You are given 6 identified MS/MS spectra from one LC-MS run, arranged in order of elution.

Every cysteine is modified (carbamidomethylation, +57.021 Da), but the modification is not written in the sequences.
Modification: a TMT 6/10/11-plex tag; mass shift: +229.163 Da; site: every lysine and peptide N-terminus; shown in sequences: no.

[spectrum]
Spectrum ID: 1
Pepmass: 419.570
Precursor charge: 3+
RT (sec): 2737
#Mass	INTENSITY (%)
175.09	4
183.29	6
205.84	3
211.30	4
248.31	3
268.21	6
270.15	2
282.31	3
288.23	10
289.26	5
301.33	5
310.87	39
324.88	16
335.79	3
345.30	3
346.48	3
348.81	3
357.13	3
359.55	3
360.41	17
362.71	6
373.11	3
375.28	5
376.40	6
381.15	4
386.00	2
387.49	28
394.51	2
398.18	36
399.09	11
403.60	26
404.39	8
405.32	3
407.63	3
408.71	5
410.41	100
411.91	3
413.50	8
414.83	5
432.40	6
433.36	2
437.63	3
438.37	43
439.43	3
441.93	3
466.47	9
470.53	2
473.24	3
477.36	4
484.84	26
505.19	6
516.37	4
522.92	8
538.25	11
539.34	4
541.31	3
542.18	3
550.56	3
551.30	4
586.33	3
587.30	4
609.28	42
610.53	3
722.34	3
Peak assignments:
y1 +R	175.09
y3 +AE	375.28
y4 +Y	538.25
y5 +A	609.28
y6 +L	722.34
b1 +A	301.33
b2 +H	438.37
b4++ +PL	324.88
b5++ +A	360.41
y7++ or a2	410.41
b2 13C	439.43
y4 13C	539.34
Likeliest peptide: AHPLAYAER
Estimated confidence: 99%

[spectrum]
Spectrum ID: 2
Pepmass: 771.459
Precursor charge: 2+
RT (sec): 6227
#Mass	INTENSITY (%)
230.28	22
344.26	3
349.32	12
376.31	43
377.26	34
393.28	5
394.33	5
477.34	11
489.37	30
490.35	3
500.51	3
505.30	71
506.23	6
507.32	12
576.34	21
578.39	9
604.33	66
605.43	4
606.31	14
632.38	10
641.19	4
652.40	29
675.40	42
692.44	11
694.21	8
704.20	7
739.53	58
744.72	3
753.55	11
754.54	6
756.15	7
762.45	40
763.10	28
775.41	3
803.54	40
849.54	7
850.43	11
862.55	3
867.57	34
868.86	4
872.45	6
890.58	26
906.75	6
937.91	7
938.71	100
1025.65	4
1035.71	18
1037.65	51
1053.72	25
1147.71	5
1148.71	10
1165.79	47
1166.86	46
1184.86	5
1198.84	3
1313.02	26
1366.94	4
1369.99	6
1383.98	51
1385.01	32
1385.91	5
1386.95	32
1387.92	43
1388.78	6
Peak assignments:
y1 +K	376.31
y2 +L	489.37
y3 +Y	652.40
y4 +S	739.53
y5 +Q	867.57
y6 +A	938.71
y7 +V	1037.65
y8 +Q	1165.79
b2 +FQ	505.30
b3 +V	604.33
b4 +A	675.40
b5 +Q	803.54
b6 +S	890.58
b7 +Y	1053.72
y5-H2O	849.54
y5-NH3	850.43
y8-H2O	1147.71
b6-H2O	872.45
b7-H2O	1035.71
a1	349.32
a2	477.34
a3	576.34
a6	862.55
a7	1025.65
b8-H2O or y8-NH3	1148.71
precursor-H2O++	762.45
y2 13C	490.35
b2 13C	506.23
b3 13C	605.43
Likeliest peptide: FQVAQSYLK
Estimated confidence: 99%

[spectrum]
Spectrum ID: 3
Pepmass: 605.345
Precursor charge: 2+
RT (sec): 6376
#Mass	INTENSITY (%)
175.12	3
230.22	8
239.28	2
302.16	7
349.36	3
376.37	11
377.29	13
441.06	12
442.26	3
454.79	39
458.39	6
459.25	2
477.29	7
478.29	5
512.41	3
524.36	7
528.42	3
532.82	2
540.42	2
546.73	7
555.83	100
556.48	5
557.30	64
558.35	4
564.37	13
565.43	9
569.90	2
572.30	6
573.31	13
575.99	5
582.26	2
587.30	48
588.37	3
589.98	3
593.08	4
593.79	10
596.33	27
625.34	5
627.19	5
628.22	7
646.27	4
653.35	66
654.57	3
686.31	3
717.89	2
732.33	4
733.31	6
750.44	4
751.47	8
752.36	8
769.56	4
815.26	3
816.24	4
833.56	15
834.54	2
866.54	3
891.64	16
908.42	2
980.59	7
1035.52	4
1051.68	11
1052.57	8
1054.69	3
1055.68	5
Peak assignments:
y3 +PSV	302.16
y4 +R	458.39
y5 +V	557.30
y6 +E	686.31
y7 +F	833.56
b1 +F	377.29
b2 +F	524.36
b3 +E	653.35
b5++ +VR	454.79
b5-NH3	891.64
a3	625.34
precursor-H2O++	596.33
y4 13C	459.25
y5 13C	558.35
y7 13C	834.54
Likeliest peptide: FFEVRPSV
Estimated confidence: 99%

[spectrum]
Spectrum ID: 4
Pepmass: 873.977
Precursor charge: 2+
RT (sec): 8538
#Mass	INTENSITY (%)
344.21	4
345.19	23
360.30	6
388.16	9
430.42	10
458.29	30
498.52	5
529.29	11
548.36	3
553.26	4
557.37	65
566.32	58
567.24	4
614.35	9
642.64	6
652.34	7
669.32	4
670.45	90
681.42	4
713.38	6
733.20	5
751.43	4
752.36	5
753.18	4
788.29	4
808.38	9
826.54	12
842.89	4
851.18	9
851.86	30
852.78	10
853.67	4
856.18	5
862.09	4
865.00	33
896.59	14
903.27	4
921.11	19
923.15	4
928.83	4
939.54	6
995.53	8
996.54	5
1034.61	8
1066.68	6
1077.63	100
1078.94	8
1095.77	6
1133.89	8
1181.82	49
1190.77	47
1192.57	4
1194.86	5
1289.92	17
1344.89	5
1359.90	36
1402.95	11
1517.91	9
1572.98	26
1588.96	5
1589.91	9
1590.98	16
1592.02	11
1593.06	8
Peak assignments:
y4	566.32
y5 +D	681.42
y6 +A	752.36
y9 +PEV	1077.63
y10 +L	1190.77
y11 +V	1289.92
y12 +L	1402.95
b1 +D	345.19
b2 +L	458.29
b3 +V	557.37
b4 +L	670.45
b6 +PE	896.59
b7 +V	995.53
b8 +A	1066.68
b9 +D	1181.82
b10 +Y	1344.89
b12 +ID	1572.98
y4-H2O	548.36
b4-H2O	652.34
a2	430.42
a3	529.29
a4	642.64
precursor-H2O++	865.00
y4 13C	567.24
b7 13C	996.54
Likeliest peptide: DLVLPEVADYIDR
Estimated confidence: 99%

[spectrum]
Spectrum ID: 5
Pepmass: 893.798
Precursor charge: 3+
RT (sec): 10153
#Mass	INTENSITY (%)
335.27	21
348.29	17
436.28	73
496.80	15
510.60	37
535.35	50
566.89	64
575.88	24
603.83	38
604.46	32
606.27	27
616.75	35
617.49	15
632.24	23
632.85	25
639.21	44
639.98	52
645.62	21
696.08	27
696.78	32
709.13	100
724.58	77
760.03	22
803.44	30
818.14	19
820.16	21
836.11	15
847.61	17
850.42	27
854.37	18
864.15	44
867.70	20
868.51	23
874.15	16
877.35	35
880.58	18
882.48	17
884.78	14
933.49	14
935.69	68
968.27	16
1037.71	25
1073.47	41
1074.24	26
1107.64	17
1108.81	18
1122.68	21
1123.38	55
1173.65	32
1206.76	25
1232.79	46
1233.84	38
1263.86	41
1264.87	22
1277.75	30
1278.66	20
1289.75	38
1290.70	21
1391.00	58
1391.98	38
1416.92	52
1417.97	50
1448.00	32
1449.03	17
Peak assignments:
y2 +CR	335.27
y3 +T	436.28
y4 +V	535.35
y5 +A	606.27
y8 +SEL	935.69
y11 +PSL	1232.79
y11++	616.75
y12 +G	1289.75
y12++	645.62
b7	1107.64
b8 +V	1206.76
b9 +A	1277.75
b10 +L	1391.00
b11 +G	1448.00
b11++	724.58
b17++	1037.71
b18++ +A	1073.47
b19++ +V	1122.68
b14-H2O++	864.15
y11 13C	1233.84
b9 13C	1278.66
y12 13C	1290.70
b10 13C	1391.98
b11 13C	1449.03
Likeliest peptide: YEDELLDVALGPSLSELAVTCR
Estimated confidence: 90%

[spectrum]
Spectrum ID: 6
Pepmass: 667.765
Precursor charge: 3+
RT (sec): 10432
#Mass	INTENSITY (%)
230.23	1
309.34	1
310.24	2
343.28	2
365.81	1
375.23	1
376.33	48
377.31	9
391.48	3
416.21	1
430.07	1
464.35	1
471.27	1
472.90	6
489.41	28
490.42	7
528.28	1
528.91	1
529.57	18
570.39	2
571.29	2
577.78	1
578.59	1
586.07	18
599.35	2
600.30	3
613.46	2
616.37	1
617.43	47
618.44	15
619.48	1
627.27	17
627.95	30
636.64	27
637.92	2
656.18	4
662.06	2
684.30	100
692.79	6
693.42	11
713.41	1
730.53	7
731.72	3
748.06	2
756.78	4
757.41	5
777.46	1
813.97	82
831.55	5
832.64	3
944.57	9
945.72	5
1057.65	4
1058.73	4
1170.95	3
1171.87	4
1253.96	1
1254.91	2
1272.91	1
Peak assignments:
y1 +K	376.33
y2 +L	489.41
y3 +Q	617.43
y4 +I	730.53
y5 +T	831.55
b1 +L	343.28
b8++	586.07
b9++ +T	636.64
b10++ +I	693.42
b12++ +QL	813.97
y3-H2O	599.35
y3-NH3	600.30
b9-H2O++	627.27
y7++ or b7++	529.57
b10-H2O++ or b4	684.30
b6 or y6	944.57
y1 13C	377.31
y2 13C	490.42
y3 13C	618.44
y4 13C	731.72
y5 13C	832.64
Likeliest peptide: LVELPYLLTIQLK
Estimated confidence: 99%

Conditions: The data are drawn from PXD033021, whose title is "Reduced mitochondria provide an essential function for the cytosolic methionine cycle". This one is from Paratrimastix pyriformis. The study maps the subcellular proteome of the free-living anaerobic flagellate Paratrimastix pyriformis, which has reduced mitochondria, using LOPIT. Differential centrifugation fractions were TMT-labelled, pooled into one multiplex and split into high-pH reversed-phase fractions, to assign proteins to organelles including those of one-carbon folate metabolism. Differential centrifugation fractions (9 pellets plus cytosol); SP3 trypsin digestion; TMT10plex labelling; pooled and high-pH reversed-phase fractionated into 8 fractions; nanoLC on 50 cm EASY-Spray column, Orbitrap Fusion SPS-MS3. Sample conditions: material: cells; tmt channels: differential centrifugation subcellular fractions (LOPIT). Protein digestion was performed with trypsin. Instrument used: Orbitrap Fusion. Fragmentation used: CID. Fragment m/z values are accurate only to about 0.5.